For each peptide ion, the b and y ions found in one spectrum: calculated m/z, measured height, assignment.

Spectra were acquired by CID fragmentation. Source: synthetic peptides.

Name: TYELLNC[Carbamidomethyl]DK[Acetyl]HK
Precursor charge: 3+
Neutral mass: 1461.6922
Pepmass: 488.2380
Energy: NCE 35
| m/z | Height | ion |
| --- | --- | --- |
| 265.118 | 15 | b2 |
| 394.161 | 4 | b3 |
| 422.193 | 4 | y6^2+ |
| 454.277 | 3 | y3 |
| 478.735 | 8 | y7^2+ |
| 507.245 | 1 | b4 |
| 535.277 | 20 | y8^2+ |
| 590.271 | 11 | b9^2+ |
| 599.798 | 100 | y9^2+ |
| 620.329 | 1 | b5 |
| 658.801 | 1 | b10^2+ |
| 681.330 | 13 | y10^2+ |

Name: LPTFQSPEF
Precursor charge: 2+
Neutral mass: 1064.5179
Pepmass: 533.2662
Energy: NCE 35
| m/z | Height | ion |
| --- | --- | --- |
| 166.086 | 38 | y1 |
| 211.144 | 3 | b2 |
| 295.129 | 3 | y2 |
| 392.182 | 29 | y3 |
| 459.260 | 16 | b4 |
| 479.214 | 47 | y4 |
| 587.319 | 52 | b5 |
| 607.272 | 3 | y5 |
| 674.351 | 36 | b6 |
| 754.341 | 9 | y6 |
| 771.404 | 14 | b7 |
| 900.446 | 100 | b8 |

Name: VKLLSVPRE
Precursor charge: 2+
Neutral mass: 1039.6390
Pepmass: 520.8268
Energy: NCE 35
| m/z | Height | ion |
| --- | --- | --- |
| 228.171 | 20 | b2 |
| 271.189 | 1 | b5^2+ |
| 304.162 | 1 | y2 |
| 341.255 | 13 | b3 |
| 369.250 | 1 | b7^2+ |
| 401.214 | 18 | y3 |
| 407.245 | 2 | y7^2+ |
| 447.300 | 6 | b8^2+ |
| 454.339 | 14 | b4 |
| 471.293 | 21 | y8^2+ |
| 500.283 | 15 | y4 |
| 541.371 | 4 | b5 |
| 587.315 | 57 | y5 |
| 640.439 | 10 | b6 |
| 700.399 | 50 | y6 |
| 813.483 | 100 | y7 |
| 893.593 | 1 | b8 |

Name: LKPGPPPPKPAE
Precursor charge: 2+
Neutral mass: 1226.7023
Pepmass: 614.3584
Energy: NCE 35
| m/z | Height | ion |
| --- | --- | --- |
| 219.098 | 4 | y2 |
| 242.186 | 7 | b2 |
| 316.150 | 7 | y3 |
| 368.205 | 2 | y7^2+ |
| 416.732 | 33 | y8^2+ |
| 445.243 | 3 | y9^2+ |
| 493.769 | 100 | y10^2+ |
| 540.832 | 8 | b11^2+ |
| 541.298 | 2 | y5 |
| 557.816 | 4 | y11^2+ |
| 638.351 | 4 | y6 |
| 735.404 | 7 | y7 |
| 832.456 | 5 | y8 |
| 889.478 | 3 | y9 |
| 912.567 | 10 | b9 |
| 986.531 | 40 | y10 |
| 1080.656 | 2 | b11 |

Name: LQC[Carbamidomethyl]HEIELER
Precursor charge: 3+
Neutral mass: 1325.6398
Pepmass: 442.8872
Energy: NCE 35
| m/z | Height | ion |
| --- | --- | --- |
| 175.119 | 5 | y1 |
| 209.126 | 2 | y3^2+ |
| 242.150 | 20 | b2 |
| 270.123 | 2 | b4^2+ |
| 304.162 | 7 | y2 |
| 330.190 | 3 | y5^2+ |
| 334.645 | 11 | b5^2+ |
| 391.187 | 11 | b6^2+ |
| 402.181 | 2 | b3 |
| 417.246 | 20 | y3 |
| 455.708 | 7 | b7^2+ |
| 463.241 | 7 | y7^2+ |
| 512.250 | 3 | b8^2+ |
| 539.240 | 5 | b4 |
| 543.256 | 100 | y8^2+ |
| 546.288 | 32 | y4 |
| 576.771 | 1 | b9^2+ |
| 607.285 | 25 | y9^2+ |
| 659.372 | 10 | y5 |
| 668.282 | 6 | b5 |
| 781.366 | 2 | b6 |
| 788.415 | 5 | y6 |
| 910.409 | 1 | b7 |

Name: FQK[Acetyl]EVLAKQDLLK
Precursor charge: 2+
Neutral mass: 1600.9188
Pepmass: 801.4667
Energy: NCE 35
| m/z | Height | ion |
| --- | --- | --- |
| 260.197 | 6 | y2 |
| 276.134 | 10 | b2 |
| 373.281 | 20 | y3 |
| 446.240 | 41 | b3 |
| 464.795 | 1 | y8^2+ |
| 488.308 | 15 | y4 |
| 493.787 | 1 | b8^2+ |
| 514.329 | 5 | y9^2+ |
| 557.816 | 4 | b9^2+ |
| 575.282 | 24 | b4 |
| 578.850 | 6 | y10^2+ |
| 615.330 | 13 | b10^2+ |
| 616.366 | 35 | y5 |
| 663.903 | 89 | y11^2+ |
| 671.872 | 18 | b11^2+ |
| 674.351 | 29 | b5 |
| 728.414 | 22 | b12^2+ |
| 744.461 | 63 | y6 |
| 787.435 | 21 | b6 |
| 815.499 | 71 | y7 |
| 858.472 | 30 | b7 |
| 928.583 | 100 | y8 |
| 986.567 | 5 | b8 |
| 1027.651 | 66 | y9 |
| 1114.625 | 14 | b9 |
| 1156.694 | 74 | y10 |
| 1229.652 | 44 | b10 |
| 1326.799 | 62 | y11 |
| 1342.737 | 26 | b11 |
| 1455.821 | 25 | b12 |